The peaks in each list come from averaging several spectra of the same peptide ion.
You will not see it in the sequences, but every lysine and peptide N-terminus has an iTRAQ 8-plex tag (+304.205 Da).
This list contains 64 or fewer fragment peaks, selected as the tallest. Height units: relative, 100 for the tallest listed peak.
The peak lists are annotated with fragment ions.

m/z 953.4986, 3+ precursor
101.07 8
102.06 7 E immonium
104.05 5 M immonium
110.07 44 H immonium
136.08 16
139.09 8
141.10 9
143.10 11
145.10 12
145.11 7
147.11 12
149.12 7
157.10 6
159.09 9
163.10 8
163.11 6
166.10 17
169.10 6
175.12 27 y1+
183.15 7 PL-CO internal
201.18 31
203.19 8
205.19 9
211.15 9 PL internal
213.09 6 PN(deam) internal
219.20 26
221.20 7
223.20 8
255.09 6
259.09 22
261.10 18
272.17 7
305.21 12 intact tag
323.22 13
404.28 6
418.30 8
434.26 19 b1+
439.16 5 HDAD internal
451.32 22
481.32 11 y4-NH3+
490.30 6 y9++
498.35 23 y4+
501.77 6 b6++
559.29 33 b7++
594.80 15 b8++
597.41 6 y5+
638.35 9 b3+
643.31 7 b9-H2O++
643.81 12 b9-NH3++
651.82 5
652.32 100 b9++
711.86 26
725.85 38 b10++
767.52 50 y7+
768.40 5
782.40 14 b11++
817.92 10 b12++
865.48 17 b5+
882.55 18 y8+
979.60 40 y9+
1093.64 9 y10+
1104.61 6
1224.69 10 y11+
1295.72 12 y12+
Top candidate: EFGINHDADFLAMNPN(deam)GLVPLLR, secure, 99%
Modified residues: deamidation on N16 | Chemical formula: C122[13C]7H200N33[15N]O37S | Matched intensity: 61% | Bonds covered: 17 of 22 | Species: Escherichia coli

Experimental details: Sample from Escherichia coli. How were the ions fragmented? By HCD.